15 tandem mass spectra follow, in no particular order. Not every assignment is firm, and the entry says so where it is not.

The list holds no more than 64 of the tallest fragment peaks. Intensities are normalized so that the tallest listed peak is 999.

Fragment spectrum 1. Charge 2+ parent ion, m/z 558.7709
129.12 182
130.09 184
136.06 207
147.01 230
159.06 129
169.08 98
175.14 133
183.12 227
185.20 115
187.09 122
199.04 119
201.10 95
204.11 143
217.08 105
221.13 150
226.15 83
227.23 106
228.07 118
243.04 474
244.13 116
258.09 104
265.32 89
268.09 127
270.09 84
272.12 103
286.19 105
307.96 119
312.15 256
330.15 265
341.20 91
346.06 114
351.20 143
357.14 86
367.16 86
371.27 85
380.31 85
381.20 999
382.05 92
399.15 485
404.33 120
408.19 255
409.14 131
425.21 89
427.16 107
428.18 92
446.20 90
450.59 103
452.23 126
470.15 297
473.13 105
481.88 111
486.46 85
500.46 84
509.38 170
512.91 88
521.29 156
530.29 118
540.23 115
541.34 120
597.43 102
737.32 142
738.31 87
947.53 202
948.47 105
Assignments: -
Top hit: unidentified
Measured neutral mass: 1115.527 Da

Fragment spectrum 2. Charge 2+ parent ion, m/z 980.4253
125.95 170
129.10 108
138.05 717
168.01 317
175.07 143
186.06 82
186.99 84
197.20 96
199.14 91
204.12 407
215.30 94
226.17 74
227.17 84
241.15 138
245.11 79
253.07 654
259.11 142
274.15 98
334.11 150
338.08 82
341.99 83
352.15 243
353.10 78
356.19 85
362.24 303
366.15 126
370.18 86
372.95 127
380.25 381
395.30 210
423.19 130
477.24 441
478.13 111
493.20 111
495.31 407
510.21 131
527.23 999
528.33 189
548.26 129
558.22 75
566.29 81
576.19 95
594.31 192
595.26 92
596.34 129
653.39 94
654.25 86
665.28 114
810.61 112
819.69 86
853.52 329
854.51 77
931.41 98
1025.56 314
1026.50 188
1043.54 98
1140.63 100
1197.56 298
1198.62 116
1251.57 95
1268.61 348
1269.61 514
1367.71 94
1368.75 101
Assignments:
y1 +R	175.07
y5	527.23
b3 +EIH	380.25
b4 +D	495.31
b5 +V	594.31
b6 +A	665.28
y2-NH3	259.11
y3-NH3	356.19
y5-NH3	510.21
y6-H3PO4	596.34
y7-H3PO4	653.39
y9-H3PO4	853.52
y11-H3PO4	1025.56
y12-H3PO4	1140.63
y13-H3PO4	1197.56
y14-H3PO4	1268.61
y15-H3PO4	1367.71
y17-H3PO4++	810.61
b2-NH3	226.17
b3-H2O	362.24
b4-H2O	477.24
b5-H2O	576.19
a2	215.30
a3	352.15
a5	566.29
precursor-H3PO4++	931.41
b4-H2O isotope	478.13
y5 isotope	528.33
b5 isotope	595.26
y9-H3PO4 isotope	854.51
y11-H3PO4 isotope	1026.50
y13-H3PO4 isotope	1198.62
y15-H3PO4 isotope	1368.75
Top hit: EIHDVAGDGDSLGS(ph)PGPTR
Est. probability: 0.95
Alternatives: none
Error: -0.5 ppm; Explained intensity: 55%; Protein: Centrosomal protein of 170 kDa protein B (Cep170b, Q80U49); Measured neutral mass: 1958.836 Da

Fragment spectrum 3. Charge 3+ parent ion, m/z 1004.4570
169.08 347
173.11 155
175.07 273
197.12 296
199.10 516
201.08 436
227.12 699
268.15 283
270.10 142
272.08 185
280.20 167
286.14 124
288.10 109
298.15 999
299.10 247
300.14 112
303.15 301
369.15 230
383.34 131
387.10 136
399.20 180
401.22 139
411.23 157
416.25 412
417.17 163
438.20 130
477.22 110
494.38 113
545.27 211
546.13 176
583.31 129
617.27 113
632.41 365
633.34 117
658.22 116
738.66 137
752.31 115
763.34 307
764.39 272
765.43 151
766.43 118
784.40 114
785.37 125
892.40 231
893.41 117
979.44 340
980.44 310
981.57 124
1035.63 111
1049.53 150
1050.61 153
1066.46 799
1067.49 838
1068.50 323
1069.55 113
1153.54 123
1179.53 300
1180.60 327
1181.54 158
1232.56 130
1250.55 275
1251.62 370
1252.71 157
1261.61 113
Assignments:
y1 +R	175.07
y3 +GA	303.15
y4 +L	416.25
y5 +E	545.27
y6 +S	632.41
y7 +M	763.34
y8 +E	892.40
y9 +S	979.44
y10 +S	1066.46
y11 +L	1179.53
y12 +A	1250.55
b2 +AE	201.08
b3 +A	272.08
b4 +E	401.22
b7 +SGL	658.22
y3-NH3	286.14
y4-NH3	399.20
y12-H2O	1232.56
b9-H2O	784.40
a2	173.11
y4 isotope	417.17
y6 isotope	633.34
y8 isotope	893.41
Top hit: AEAESGLGSPTST(ph)PVAPEALSSEMSELGAR
Est. probability: 0.40
Alternatives: AEAESGLGS(ph)PTSTPVAPEALSSEMSELGAR (0.25); AEAESGLGSPTS(ph)TPVAPEALSSEMSELGAR (0.20); AEAESGLGSPT(ph)STPVAPEALSSEMSELGAR (0.10)
Localization is not certain.
Protein: Calmodulin-regulated spectrin-associated protein 3 (Camsap3, Q80VC9); Measured neutral mass: 3010.349 Da

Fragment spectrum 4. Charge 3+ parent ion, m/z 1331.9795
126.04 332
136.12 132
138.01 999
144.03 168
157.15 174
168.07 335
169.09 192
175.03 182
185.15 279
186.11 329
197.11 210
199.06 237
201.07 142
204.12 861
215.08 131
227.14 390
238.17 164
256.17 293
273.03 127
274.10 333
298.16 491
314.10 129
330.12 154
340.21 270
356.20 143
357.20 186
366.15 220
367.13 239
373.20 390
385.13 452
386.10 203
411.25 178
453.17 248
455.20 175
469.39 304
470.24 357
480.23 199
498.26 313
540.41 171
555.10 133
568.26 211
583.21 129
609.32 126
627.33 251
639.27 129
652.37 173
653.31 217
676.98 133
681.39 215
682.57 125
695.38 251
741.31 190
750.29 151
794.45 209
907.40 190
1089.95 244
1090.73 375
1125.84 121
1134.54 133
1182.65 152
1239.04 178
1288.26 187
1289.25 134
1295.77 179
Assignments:
y1 +R	175.03
y3 +PT	373.20
y5 +LS(ph)	653.31
y6 +P	750.29
y20++	1090.73
b2 +SP	185.15
b3 +A	256.17
b4 +E	385.13
b5 +L	498.26
b6 +E	627.33
y3-NH3	356.20
y6-H3PO4	652.37
y12-H3PO4	1295.77
b3-H2O	238.17
b4-H2O	367.13
b5-H2O	480.23
b6-H2O	609.32
a4	357.20
a5	470.24
a2 or y1-H2O	157.15
b10++ or y4	540.41
Top hit: SPAELEPEPELEVLLAPVEEAGDADEGTVTRPLS(ph)PTR
Est. probability: 0.85
Alternatives: none
Error: +0.6 ppm; Explained intensity: 33%; Protein: RelA-associated inhibitor (Ppp1r13l, Q5I1X5); Measured neutral mass: 3992.917 Da

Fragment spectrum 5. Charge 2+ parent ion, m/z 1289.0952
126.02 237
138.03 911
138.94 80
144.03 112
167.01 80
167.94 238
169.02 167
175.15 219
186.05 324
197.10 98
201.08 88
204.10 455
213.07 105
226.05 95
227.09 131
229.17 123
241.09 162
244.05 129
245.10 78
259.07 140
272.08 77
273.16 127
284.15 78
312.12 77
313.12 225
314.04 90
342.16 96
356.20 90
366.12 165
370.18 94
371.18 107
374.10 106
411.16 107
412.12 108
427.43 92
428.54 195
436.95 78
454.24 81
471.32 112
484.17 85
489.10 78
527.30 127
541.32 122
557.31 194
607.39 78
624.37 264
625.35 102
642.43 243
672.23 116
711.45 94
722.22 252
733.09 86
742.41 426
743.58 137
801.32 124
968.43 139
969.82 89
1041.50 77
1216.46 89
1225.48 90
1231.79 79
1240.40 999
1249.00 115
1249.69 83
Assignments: -
Top hit: unknown
Measured neutral mass: 2576.176 Da

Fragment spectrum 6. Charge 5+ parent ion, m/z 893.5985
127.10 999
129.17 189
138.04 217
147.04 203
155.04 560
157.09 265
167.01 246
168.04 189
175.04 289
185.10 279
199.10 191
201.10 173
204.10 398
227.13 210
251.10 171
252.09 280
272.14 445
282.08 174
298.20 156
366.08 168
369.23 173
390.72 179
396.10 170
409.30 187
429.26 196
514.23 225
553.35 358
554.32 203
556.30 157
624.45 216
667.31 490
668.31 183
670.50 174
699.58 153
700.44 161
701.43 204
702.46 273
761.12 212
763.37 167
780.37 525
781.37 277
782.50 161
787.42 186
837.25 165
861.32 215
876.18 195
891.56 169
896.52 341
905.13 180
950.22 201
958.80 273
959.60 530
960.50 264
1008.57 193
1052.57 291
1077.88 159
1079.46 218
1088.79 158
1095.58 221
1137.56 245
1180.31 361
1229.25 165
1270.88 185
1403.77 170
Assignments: -
Top hit: no peptide assigned
Measured neutral mass: 4462.956 Da

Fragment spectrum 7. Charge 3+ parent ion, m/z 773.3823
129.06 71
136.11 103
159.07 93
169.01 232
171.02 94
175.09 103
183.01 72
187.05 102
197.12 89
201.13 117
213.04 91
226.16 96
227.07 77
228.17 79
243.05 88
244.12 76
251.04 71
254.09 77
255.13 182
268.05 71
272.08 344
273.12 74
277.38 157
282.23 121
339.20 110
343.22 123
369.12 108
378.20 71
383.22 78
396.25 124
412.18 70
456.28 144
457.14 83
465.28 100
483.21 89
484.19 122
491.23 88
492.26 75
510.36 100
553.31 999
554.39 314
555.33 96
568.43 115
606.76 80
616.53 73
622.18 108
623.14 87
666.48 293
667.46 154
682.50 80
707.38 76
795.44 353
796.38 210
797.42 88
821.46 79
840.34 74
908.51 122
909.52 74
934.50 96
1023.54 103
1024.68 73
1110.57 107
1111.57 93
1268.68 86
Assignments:
y1 +R	175.09
y2 +P	272.08
y4 +AI	456.28
y5 +P	553.31
y5++	277.38
y6 +L	666.48
y7 +E	795.44
y8 +L	908.51
y9 +D	1023.54
y10 +S	1110.57
y11++ +T	606.76
y12 +G	1268.68
b7++	412.18
y2-H2O	254.09
y13-H2O++	682.50
b2-H3PO4	171.02
b2-H2O	251.04
b3-H3PO4	268.05
b4-H3PO4	396.25
y2-NH3 or b5-H3PO4++	255.13
y6 isotope	667.46
y7 isotope	796.38
y8 isotope	909.52
y9 isotope	1024.68
y10 isotope	1111.57
Top hit: TS(ph)PQLSENLGTSDLELPAIPR
Est. probability: 0.70
Alternatives: TSPQLS(ph)ENLGTSDLELPAIPR (0.15); T(ph)SPQLSENLGTSDLELPAIPR (0.05); TSPQLSENLGT(ph)SDLELPAIPR (0.05)
Localization is not certain.
Protein: Rho GTPase-activating protein 21 (Arhgap21, Q6DFV3); Measured neutral mass: 2317.125 Da

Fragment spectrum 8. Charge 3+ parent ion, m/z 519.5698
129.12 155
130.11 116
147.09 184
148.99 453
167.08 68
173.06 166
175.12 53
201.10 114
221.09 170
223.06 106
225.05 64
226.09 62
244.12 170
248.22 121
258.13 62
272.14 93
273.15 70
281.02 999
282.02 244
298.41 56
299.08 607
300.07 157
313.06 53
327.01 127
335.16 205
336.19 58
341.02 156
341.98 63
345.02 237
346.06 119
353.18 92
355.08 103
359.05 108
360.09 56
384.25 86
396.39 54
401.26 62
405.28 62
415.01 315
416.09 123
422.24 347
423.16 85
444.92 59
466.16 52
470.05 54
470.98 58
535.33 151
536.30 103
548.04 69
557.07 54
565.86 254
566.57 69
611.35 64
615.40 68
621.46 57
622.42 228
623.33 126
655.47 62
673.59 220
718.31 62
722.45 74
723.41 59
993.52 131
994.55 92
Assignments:
y1 +K	147.09
y2 +T	248.22
y3 +S	335.16
y4 +S	422.24
y5 +L	535.33
y6 +S	622.42
y14++	722.45
b2 +IS	201.10
b4 +QH	466.16
b13++	655.47
y1-H2O	129.12
y4-NH3	405.28
y7-H2O++	353.18
y11-H3PO4	993.52
y12-H3PO4++	565.86
y14-H3PO4++	673.59
a2	173.06
y4 isotope	423.16
y11-H3PO4 isotope	994.55
Top hit: ISQHGGSS(ph)TSLSSTK
Est. probability: 0.60
Alternatives: ISQHGGS(ph)STSLSSTK (0.20); ISQHGGSST(ph)SLSSTK (0.15)
Localization is not certain.
Protein: Serine/threonine-protein kinase DCLK1 (Dclk1, Q9JLM8); Measured neutral mass: 1555.688 Da

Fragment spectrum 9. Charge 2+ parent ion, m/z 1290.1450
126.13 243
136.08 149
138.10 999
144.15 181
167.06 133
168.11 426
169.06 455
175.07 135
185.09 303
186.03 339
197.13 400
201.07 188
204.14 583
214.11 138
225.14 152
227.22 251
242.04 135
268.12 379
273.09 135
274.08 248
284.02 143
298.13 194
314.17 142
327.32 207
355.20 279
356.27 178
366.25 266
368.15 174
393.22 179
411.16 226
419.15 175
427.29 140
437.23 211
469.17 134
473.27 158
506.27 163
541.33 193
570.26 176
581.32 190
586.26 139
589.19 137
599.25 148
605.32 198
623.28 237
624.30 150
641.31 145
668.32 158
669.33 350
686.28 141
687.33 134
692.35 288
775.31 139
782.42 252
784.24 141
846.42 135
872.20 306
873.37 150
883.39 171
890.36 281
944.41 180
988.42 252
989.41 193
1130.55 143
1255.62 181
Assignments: -
Top hit: unidentified
Measured neutral mass: 2578.275 Da

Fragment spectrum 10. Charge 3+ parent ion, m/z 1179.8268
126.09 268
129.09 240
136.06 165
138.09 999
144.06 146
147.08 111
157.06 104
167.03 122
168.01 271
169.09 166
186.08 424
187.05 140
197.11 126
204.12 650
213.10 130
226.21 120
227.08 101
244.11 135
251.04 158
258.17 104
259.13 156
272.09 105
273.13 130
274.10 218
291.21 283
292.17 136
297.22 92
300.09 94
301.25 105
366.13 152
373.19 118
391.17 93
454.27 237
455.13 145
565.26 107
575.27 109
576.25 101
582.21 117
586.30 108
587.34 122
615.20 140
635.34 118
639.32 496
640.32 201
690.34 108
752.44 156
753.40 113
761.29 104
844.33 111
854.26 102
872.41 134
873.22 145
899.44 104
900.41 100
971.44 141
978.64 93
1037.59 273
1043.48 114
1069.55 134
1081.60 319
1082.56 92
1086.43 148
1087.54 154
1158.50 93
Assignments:
y1 +K	147.08
y2 +G	204.12
y3 +S	291.21
y4 +Y	454.27
y5 +Q	582.21
y6 +G	639.32
y7 +I	752.44
y8 +F	899.44
y10 +GS	1043.48
y11 +D	1158.50
b2 +KE	258.17
b3 +D	373.19
b5 +SD	575.27
b6 +D	690.34
b9 +S(ph)LV	1069.55
y1-H2O	129.09
y2-H2O	186.08
y5-NH3	565.26
b8-H3PO4	872.41
b9-H3PO4	971.44
b10-H3PO4 or y21-H2O++	1086.43
immonium Y	136.06
y6 isotope	640.32
Top hit: KEDSDDS(ph)LVDYGEGVNGQFNEDGSFIGQYSGK with an M+1 precursor
Est. probability: 0.80
Alternatives: KEDSDDS(ph)LVDYGEGVN(deam)GQFNEDGSFIGQYSGK (0.10)
Deamidation and a 13C precursor both add about 1 Da.
Protein: Neuronal cell adhesion molecule (Nrcam, Q810U4); Measured neutral mass: 3536.459 Da (M+1 peak)

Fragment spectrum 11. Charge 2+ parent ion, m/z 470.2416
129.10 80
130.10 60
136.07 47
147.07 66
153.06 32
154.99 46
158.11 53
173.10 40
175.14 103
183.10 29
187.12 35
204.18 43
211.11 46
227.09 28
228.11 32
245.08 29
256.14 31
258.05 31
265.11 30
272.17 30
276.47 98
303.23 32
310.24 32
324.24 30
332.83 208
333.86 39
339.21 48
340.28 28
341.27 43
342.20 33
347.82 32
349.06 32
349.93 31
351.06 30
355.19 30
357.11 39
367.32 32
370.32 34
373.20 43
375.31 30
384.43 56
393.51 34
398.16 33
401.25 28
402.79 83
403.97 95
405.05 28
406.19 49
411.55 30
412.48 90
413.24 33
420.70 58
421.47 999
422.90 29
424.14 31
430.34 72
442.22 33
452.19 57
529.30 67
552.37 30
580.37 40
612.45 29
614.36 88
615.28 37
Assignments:
y1 +R	175.14
b2 +RA	228.11
b3 +I	341.27
y6-H3PO4	614.36
b2-NH3	211.11
b3-NH3	324.24
b6-H3PO4	580.37
a1	129.10
precursor-H3PO4++	421.47
y6-H3PO4 isotope	615.28
Top hit: RAIS(ph)VASR
Est. probability: 0.80
Alternatives: RAISVAS(ph)R (0.10)
Localization is not certain.
Measured neutral mass: 938.469 Da

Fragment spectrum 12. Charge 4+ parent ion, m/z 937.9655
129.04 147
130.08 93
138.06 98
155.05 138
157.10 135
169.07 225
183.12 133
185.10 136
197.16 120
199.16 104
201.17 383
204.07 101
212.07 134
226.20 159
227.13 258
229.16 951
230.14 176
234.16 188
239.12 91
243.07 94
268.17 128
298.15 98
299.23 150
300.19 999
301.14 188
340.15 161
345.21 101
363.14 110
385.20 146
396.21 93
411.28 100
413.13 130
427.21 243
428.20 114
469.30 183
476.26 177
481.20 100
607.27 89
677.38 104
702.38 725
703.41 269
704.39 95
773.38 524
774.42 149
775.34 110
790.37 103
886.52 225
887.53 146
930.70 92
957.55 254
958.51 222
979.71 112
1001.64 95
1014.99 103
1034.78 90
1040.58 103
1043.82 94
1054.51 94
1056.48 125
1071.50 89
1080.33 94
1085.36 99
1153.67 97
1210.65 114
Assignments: -
Top hit: no confident match
Measured neutral mass: 3747.833 Da

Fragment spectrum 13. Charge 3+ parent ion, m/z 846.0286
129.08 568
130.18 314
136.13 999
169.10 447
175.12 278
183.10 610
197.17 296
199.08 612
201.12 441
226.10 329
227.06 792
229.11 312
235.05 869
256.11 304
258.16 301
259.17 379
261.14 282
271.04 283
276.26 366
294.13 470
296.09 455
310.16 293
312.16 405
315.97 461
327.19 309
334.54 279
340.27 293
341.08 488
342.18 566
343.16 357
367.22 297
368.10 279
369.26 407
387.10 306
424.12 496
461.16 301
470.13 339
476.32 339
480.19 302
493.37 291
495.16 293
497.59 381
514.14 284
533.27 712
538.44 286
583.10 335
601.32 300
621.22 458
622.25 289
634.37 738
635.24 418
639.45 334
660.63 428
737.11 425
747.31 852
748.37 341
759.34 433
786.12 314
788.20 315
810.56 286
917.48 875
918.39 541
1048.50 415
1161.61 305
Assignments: -
Top hit: no reliable match
Measured neutral mass: 2535.064 Da

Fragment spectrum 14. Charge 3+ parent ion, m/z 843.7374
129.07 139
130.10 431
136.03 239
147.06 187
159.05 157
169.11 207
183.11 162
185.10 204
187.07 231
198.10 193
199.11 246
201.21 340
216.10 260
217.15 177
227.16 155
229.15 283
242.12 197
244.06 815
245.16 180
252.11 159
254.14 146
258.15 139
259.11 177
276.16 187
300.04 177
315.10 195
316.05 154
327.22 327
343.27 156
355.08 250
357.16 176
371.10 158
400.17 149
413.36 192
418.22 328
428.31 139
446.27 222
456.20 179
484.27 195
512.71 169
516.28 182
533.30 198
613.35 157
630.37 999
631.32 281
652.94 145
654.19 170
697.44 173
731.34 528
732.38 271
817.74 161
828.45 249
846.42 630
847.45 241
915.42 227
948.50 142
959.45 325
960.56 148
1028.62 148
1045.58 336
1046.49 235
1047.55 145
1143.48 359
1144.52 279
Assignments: -
Top hit: none found
Measured neutral mass: 2528.190 Da

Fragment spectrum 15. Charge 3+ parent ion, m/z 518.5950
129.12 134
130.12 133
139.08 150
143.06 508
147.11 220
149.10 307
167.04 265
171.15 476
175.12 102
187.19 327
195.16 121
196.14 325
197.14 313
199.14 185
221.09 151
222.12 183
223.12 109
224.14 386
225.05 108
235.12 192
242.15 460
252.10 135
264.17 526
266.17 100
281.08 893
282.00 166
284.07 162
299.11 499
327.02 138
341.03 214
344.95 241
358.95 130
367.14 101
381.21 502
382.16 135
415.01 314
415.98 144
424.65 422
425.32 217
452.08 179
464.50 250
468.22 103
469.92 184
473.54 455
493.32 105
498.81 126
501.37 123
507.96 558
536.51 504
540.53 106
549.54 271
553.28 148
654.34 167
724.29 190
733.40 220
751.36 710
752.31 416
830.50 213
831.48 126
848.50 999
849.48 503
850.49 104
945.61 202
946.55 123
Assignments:
y1 +K	147.11
y2 +H	284.07
y3 +P	381.21
y5 +TA	553.28
y6 +T	654.34
y7 +P	751.36
y8 +P	848.50
y8++	424.65
y9 +P	945.61
y9++	473.54
b2 +AA	143.06
b3 +V	242.15
b10++	501.37
y1-H2O	129.12
y2-H2O	266.17
y10-H3PO4++	507.96
b3-H2O	224.14
y3 isotope	382.16
y7 isotope	752.31
y8 isotope	849.48
y9 isotope	946.55
Top hit: AAVVTS(ph)PPPTTAPHK
Est. probability: 0.95
Alternatives: none
Error: -1.2 ppm; Explained intensity: 43%; Protein: Alpha-adducin (Add1, Q9QYC0); Measured neutral mass: 1552.763 Da

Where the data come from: The biological source of the sample is Mus musculus. Instrument = Orbitrap Fusion Lumos. Fragment masses are of low resolution, good to about 0.5 m/z.